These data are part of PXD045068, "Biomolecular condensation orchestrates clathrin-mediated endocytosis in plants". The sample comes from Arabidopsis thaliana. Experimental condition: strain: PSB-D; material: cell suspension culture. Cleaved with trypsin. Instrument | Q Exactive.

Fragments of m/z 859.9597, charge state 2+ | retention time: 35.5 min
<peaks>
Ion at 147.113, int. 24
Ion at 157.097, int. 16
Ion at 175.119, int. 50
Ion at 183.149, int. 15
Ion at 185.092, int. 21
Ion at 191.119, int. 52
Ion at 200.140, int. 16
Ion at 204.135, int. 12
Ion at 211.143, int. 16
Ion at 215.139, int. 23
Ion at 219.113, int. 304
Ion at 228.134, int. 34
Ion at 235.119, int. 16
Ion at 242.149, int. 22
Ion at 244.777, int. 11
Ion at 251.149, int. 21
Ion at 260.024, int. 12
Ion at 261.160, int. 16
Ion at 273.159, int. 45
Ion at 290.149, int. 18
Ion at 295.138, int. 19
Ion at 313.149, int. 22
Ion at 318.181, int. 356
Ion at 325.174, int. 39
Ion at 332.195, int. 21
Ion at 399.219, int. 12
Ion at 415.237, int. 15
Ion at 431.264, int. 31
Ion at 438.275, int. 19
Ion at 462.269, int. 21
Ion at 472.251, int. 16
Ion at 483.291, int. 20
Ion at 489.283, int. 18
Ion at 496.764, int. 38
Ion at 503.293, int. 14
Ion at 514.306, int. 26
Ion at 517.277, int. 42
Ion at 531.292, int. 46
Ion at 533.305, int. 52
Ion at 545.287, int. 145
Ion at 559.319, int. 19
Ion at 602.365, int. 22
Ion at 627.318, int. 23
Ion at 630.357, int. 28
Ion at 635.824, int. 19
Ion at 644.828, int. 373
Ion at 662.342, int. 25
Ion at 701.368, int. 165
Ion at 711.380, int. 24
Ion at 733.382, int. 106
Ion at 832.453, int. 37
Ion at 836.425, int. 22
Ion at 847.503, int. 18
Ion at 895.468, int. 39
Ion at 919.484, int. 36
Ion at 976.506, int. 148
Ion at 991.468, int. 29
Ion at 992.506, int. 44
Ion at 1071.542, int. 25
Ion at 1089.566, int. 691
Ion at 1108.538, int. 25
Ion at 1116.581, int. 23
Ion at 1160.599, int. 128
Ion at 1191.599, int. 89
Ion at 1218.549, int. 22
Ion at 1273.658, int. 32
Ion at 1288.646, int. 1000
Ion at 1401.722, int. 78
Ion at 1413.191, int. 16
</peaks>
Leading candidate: AFVLPSQGSVAEASLSR
Reliability: very high
Calculated mass: 1717.8999 Da; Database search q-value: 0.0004; Protein match: Sec1 family domain-containing protein MIP3 (MIP3, F4IP69); Species: Arabidopsis thaliana; Residues whose order the peaks leave open: A1-F2, S6-Q7, S14-S16
Fragment assignments: int. PS-CO 157.097; y1 175.119; int. LP-CO 183.149; int. PS 185.092; a2 191.119; int. LP 211.143; b2 219.113; int. PSQ-H2O 295.138; int. PSQ 313.149; b3 318.181; b4 431.264; y4 462.269; y5 533.305; y13-H2O^2 635.824; y13^2 644.828; y6 662.342; y14^2 701.368; y7 733.382; y8 832.453; y9 919.484; y10 976.506; y12 1191.599; y13 1288.646; y14 1401.722